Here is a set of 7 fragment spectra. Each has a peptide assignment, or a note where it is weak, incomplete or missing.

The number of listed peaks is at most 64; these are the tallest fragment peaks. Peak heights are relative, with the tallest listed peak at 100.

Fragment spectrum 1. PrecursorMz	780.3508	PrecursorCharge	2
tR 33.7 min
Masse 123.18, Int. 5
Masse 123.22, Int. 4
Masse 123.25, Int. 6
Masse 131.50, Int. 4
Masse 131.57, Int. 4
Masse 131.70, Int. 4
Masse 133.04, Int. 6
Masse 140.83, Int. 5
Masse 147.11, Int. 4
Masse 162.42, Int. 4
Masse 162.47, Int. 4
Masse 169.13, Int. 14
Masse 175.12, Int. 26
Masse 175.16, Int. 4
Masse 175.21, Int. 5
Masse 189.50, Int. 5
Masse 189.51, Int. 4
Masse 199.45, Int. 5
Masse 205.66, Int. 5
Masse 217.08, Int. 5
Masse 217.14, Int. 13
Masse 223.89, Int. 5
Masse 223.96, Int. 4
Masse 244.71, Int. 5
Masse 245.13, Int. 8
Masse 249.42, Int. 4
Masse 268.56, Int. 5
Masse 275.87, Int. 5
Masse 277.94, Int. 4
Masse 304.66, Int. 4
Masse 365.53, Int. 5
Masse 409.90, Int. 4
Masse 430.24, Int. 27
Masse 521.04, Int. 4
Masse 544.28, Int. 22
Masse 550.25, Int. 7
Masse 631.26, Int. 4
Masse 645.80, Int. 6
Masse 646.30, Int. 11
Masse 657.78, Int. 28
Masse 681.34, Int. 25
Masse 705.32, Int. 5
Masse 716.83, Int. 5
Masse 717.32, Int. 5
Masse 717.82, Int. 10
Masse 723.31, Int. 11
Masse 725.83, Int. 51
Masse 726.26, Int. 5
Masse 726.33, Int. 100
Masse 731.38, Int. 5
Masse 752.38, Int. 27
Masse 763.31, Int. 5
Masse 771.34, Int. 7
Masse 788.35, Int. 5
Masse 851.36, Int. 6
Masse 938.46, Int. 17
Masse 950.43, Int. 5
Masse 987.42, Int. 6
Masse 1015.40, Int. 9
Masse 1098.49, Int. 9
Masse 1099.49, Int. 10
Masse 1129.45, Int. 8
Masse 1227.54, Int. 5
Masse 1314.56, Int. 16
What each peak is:
- y_11++, 657.78
- y_4, 430.24
- y_7, 752.38
- y_1, 175.12
- y_6, 681.34
- y_5, 544.28
- y_8, 938.46
- y_11, 1314.56
- a_2, 217.14
- y_12++, 723.31
- y_9 13C, 1099.49
- y_9, 1098.49
- b_8, 1015.40
- b_2, 245.13
- b_9, 1129.45
- a_8, 987.42
- imm. C(cam), 133.04
- y_10, 1227.54
Peptide: LMSEC(+57.02)WAHNPASR picked at isotope +1 (0.99)
PTMs: carbamidomethylation on C5
Molecular formula: C65H99N21O20S2
Bonds covered: 10 of 12
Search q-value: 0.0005
Stretches of unproven order: P10-S12

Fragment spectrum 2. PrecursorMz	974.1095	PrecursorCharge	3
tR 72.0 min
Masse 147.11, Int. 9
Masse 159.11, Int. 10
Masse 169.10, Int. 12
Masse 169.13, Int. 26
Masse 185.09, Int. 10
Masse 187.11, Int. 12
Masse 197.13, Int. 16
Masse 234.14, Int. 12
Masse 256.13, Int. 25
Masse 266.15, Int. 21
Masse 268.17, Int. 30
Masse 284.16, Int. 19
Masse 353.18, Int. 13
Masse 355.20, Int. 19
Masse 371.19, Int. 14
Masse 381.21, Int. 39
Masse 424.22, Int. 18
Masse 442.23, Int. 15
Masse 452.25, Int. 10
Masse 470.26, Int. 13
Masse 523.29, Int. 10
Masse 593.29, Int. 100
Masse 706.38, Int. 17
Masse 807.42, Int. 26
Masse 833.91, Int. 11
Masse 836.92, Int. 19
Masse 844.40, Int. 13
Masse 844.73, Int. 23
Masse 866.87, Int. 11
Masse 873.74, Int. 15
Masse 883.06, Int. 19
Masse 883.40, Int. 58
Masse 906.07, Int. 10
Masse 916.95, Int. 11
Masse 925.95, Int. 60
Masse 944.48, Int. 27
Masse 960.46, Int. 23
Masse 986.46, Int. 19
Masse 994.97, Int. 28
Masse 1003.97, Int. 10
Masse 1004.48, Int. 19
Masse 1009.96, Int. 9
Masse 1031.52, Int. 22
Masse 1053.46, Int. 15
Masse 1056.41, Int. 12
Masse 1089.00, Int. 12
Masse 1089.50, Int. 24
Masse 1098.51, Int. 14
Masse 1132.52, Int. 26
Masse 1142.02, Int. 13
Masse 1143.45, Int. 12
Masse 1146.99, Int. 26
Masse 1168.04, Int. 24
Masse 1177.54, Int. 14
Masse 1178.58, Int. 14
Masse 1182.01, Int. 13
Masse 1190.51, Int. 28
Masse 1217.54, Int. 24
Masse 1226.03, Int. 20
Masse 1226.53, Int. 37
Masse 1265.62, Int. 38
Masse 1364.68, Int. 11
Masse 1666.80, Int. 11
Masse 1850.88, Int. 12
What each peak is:
- y_5, 593.29
- y_18++, 925.95
- y_26+++ 13C, 883.40
- y_3, 381.21
- y_11, 1265.62
- y_24++ 13C, 1226.53
- internal PVA, 268.17
- y_23++, 1190.51
- y_8, 944.48
- y_22++, 1146.99
- y_7, 807.42
- internal PV-CO, 169.13
- b_3-H2O, 256.13
- y_19-H3PO4++, 960.46
- y_9, 1031.52
- internal SPV-H2O, 266.15
- y_24++, 1226.03
- y_26+++, 883.06
- internal SPVA, 355.20
- y_20-H3PO4++ 13C, 1004.48
- internal SPV, 284.16
- y_6, 706.38
- internal PV, 197.13
- b_4, 371.19
- y_10, 1178.58
- b_4-H2O, 353.18
- b_5, 470.26
- y_2, 234.14
- b_2, 187.11
- b_2-H2O, 169.10
- y_18, 1850.88
- y_16, 1666.80
- y_12, 1364.68
- y_18-H2O++, 916.95
- y_16++, 833.91
- b_6-H2O, 523.29
- a_2, 159.11
- internal SP, 185.09
- b_5-H2O, 452.25
- y_20-H3PO4++, 1003.97
- y_1, 147.11
Peptide: VSSPVASGMSS(+79.97)PSGGSTVSFSHTLPDFSK (0.95)
PTMs: phosphorylation on S11
Molecular formula: C122H191N32O47PS
Error: +2.4 ppm
Bonds covered: 19 of 28
Stretches of unproven order: V1-S2, G8-S11, P12-S13, G14-T17, P25-D26

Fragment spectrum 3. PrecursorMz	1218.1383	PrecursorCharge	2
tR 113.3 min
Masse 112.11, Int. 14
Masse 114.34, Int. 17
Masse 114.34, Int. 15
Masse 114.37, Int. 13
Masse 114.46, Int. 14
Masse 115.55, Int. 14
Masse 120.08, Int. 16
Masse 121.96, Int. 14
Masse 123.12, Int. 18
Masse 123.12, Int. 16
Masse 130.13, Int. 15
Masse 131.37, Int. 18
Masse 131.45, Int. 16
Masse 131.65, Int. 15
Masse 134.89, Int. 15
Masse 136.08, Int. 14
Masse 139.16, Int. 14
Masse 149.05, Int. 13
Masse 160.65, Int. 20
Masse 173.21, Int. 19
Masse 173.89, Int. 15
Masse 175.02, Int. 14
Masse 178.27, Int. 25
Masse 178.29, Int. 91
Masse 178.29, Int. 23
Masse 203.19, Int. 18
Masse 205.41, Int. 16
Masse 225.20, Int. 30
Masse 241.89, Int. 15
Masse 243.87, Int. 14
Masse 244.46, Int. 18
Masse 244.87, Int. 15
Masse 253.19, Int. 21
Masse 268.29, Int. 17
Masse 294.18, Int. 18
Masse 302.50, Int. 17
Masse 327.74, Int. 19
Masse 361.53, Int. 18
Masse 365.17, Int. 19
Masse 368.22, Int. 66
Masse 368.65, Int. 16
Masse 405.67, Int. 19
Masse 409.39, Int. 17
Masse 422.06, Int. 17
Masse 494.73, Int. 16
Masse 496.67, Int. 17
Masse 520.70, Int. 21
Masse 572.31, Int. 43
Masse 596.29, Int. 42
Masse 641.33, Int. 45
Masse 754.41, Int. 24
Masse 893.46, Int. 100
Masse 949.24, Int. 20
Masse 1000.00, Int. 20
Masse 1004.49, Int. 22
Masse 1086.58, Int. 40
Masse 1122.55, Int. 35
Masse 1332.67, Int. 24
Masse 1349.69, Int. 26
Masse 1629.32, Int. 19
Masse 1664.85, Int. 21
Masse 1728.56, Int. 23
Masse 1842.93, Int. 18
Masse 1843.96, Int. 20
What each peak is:
- y_8, 893.46
- b_3, 368.22
- b_6-H2O, 641.33
- b_5, 572.31
- y_5, 596.29
- b_10, 1086.58
- y_10, 1122.55
- a_2, 225.20
- y_12, 1349.69
- b_7-H2O, 754.41
- y_9-NH3, 1004.49
- b_2, 253.19
- y_2, 294.18
- imm. F, 120.08
- a_1, 112.11
Peptide: (+26.02)-LLDFGSLSNLQVTQPTVGMNFK (0.40)

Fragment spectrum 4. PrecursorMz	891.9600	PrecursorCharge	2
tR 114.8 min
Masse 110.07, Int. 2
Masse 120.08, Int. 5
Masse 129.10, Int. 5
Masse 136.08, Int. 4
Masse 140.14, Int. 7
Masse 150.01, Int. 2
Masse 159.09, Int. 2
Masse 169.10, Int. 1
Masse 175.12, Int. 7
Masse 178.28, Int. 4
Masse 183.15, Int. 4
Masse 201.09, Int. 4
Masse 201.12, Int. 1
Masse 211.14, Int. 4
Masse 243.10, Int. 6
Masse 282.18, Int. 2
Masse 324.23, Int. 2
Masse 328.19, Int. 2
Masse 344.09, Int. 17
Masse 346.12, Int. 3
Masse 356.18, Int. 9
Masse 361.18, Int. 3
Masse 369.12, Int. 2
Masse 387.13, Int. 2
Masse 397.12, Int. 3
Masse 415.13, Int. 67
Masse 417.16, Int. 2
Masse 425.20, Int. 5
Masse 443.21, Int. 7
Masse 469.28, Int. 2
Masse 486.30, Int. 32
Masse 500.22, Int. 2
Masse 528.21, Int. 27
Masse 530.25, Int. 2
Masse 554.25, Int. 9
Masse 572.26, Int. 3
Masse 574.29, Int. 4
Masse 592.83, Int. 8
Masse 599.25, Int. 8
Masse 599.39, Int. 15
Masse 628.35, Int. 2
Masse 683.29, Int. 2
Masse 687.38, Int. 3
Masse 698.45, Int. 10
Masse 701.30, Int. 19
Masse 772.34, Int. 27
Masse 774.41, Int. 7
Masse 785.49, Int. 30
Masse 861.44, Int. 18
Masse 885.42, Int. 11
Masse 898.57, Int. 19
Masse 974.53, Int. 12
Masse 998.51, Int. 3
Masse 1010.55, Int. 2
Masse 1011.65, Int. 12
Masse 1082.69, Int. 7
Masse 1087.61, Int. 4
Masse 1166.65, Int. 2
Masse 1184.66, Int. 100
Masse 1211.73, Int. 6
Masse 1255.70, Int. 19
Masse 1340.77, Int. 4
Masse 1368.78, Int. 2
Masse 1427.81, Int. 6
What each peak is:
- y_11, 1184.66
- b_4, 415.13
- b_5, 528.21
- y_12, 1255.70
- y_8, 861.44
- b_3, 344.09
- y_9, 974.53
- b_6, 599.25
- y_11++, 592.83
- y_1, 175.12
- y_7, 774.41
- internal PL, 211.14
- internal PL-CO, 183.15
- internal AE, 201.09
- y_5, 574.29
- y_10, 1087.61
- y_3, 361.18
- b_4-H2O, 397.12
- y_6, 687.38
- y_11-H2O, 1166.65
- a_4, 387.13
- y_12++, 628.35
- y_13, 1368.78
- a_5, 500.22
- internal PLL, 324.23
- internal LAP, 282.18
- internal LS, 201.12
- internal AP, 169.10
Peptide: C(+39.99)AEALAPLLSSLNVADR (0.70)

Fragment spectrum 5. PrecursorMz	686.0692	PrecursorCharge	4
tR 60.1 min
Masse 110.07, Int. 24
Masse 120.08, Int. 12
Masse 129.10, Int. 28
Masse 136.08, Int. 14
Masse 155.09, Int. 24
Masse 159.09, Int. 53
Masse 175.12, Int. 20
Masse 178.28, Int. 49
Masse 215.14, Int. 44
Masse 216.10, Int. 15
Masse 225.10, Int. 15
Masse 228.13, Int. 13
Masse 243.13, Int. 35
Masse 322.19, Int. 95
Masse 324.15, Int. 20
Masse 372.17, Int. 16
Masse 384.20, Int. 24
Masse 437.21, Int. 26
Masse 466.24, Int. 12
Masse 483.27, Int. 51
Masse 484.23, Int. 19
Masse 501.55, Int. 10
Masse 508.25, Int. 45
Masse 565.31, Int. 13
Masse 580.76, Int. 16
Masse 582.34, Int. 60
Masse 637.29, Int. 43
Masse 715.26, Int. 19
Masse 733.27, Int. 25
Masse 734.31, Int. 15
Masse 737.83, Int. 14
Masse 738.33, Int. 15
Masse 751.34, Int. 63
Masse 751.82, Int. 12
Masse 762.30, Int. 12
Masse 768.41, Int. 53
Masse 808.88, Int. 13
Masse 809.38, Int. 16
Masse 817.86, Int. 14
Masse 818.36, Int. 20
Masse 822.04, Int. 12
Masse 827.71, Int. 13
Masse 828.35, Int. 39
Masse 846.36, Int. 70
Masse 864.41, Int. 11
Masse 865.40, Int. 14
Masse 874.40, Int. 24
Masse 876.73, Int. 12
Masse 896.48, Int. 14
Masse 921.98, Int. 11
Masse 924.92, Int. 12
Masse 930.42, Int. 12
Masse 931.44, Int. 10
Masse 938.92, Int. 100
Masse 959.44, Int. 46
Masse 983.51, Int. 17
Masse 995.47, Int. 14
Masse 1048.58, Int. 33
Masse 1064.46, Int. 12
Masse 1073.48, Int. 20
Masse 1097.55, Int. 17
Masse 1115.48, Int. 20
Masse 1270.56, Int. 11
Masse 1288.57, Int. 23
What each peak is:
- b_16++, 938.92
- y_2, 322.19
- y_6, 751.34
- imm. W, 159.09
- y_4, 508.25
- a_2, 215.14
- y_5, 637.29
- b_2, 243.13
- y_3, 437.21
- b_15++, 874.40
- b_7-H2O++, 384.20
- y_1, 175.12
- b_14++ 13C, 809.38
- b_3, 372.17
- y_6-NH3, 734.31
- b_15-H2O++, 865.40
- b_17++, 995.47
- internal IN, 228.13
- b_14++, 808.88
- y_18++, 1064.46
- imm. F, 120.08
Peptide: LEELKDGAEWSRDSMEINEADFR picked at isotope +1 (0.99)
PTMs: none
Molecular formula: C116H178N32O43S
Bonds covered: 12 of 22
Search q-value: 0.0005
Stretches of unproven order: L1-E2, L4-K5, D6-S14

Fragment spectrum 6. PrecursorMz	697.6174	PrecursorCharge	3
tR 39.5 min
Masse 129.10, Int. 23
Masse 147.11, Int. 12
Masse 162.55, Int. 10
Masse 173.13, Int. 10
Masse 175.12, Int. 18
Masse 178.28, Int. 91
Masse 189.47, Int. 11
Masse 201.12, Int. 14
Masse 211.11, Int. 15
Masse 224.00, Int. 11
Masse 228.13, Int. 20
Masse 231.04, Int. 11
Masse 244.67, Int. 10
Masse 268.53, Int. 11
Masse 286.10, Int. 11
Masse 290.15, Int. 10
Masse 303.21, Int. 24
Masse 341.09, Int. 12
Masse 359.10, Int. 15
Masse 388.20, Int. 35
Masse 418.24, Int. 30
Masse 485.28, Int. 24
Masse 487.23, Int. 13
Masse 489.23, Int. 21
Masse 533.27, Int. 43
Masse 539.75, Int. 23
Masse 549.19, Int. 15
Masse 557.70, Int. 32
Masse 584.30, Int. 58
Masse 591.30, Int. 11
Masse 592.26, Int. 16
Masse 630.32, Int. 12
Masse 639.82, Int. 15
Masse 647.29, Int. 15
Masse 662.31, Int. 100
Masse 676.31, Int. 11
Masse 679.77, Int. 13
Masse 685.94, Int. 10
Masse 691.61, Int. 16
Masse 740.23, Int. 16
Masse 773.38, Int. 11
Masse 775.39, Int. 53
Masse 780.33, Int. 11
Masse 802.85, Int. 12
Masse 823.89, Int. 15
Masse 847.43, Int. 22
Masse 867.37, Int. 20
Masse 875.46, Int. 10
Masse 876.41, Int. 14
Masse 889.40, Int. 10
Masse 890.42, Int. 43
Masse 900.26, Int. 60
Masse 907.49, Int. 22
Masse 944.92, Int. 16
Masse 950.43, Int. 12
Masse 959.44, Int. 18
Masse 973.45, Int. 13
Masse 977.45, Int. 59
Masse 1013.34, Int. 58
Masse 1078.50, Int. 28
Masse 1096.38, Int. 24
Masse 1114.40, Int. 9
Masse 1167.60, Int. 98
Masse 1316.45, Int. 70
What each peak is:
- y_5, 662.31
- b_11, 1316.45
- b_7, 900.26
- y_8, 977.45
- b_8, 1013.34
- y_6, 775.39
- y_4, 533.27
- y_7, 890.42
- y_6++, 388.20
- b_9++, 557.70
- y_3, 418.24
- y_9, 1078.50
- b_9-H2O, 1096.38
- y_2, 303.21
- y_9++, 539.75
- y_1-H2O, 129.10
- y_8++, 489.23
- y_8-H2O, 959.44
- prec-H2O+++, 691.61
- b_6, 740.23
- b_3, 359.10
- b_3-H2O, 341.09
- y_1, 147.11
- b_2, 231.04
- y_11++, 676.31
- b_9, 1114.40
Peptide: C(+39.99)SQEDHC(+57.02)LTSDLEDDRK (0.75)

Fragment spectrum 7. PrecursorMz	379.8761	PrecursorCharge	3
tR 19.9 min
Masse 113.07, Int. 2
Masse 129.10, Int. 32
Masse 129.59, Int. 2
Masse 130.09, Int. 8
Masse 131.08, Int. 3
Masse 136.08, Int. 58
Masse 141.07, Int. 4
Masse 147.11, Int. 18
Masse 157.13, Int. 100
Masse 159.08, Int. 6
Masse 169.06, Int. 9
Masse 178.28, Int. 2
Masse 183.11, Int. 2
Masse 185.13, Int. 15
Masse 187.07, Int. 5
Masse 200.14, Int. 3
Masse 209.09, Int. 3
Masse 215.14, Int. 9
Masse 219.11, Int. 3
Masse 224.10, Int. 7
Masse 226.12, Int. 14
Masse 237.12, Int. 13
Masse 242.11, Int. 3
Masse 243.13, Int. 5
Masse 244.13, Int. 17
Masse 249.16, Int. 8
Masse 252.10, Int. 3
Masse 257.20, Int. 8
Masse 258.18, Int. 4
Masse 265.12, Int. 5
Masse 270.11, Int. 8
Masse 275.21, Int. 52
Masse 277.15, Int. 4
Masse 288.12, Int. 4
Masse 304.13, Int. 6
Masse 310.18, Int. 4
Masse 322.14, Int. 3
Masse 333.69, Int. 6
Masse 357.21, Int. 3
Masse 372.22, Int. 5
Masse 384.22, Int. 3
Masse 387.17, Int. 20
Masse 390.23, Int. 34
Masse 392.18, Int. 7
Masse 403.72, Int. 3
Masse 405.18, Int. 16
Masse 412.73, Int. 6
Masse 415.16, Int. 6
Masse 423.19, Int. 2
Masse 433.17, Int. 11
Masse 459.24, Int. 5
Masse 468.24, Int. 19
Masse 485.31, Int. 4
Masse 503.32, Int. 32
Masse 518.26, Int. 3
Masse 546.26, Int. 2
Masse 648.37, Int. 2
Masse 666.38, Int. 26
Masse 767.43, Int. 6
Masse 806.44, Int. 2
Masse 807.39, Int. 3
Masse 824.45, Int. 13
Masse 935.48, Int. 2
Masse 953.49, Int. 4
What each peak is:
- a_2, 157.13
- imm. Y, 136.08
- y_2, 275.21
- y_3, 390.23
- y_4, 503.32
- y_1-H2O, 129.10
- y_5, 666.38
- y_8-H2O++, 468.24
- y_1, 147.11
- internal DK, 244.13
- b_2, 185.13
- internal TY-CO, 237.12
- y_7, 824.45
- internal IE-CO, 215.14
- internal EG-H2O, 169.06
- internal EGT-H2O, 270.11
- y_1-NH3, 130.09
- y_2-H2O, 257.20
- internal YI-CO, 249.16
- internal YID, 392.18
- internal GTY-H2O, 304.13
- y_6, 767.43
- internal GT, 159.08
- y_5++, 333.69
- y_7++, 412.73
- internal EG, 187.07
- internal TY, 265.12
- internal IE, 243.13
- y_3-H2O, 372.22
- y_4-H2O, 485.31
- y_8, 953.49
- y_2-NH3, 258.18
- internal EGT, 288.12
- internal GT-H2O, 141.07
- internal YI, 277.15
- internal IDK, 357.21
- y_6++, 384.22
- internal GT-CO, 131.08
- y_7-H2O++, 403.72
- internal GTY, 322.14
- y_8-H2O, 935.48
- y_2-NH3++, 129.59
- y_5-H2O, 648.37
- y_7-H2O, 806.44
Peptide: AIEGTYIDKK (0.99)
PTMs: none
Molecular formula: C51H84N12O17
Error: -1.1 ppm
Bonds covered: 8 of 9
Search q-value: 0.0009
Cleavage: one end was not made by the enzyme
Stretches of unproven order: A1-I2

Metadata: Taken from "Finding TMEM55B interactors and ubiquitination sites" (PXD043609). organism=Homo sapiens. The study asks how the lysosomal protein TMEM55B coordinates cellular responses to oxidative stress. GFP-tagged TMEM55B (wild type or the PPXY-motif mutant P66A) was immunoprecipitated from U2OS cells treated with or without sodium arsenite, and the interactors and ubiquitination sites of TMEM55B were identified by mass spectrometry. The sample: strain: U2OS; material: cells; genotype: overexpression of TMEM55B-GFP; extract: GFP immunoprecipitation, gel bands. Digestion: trypsin. Instrument: Orbitrap Fusion Lumos, HCD.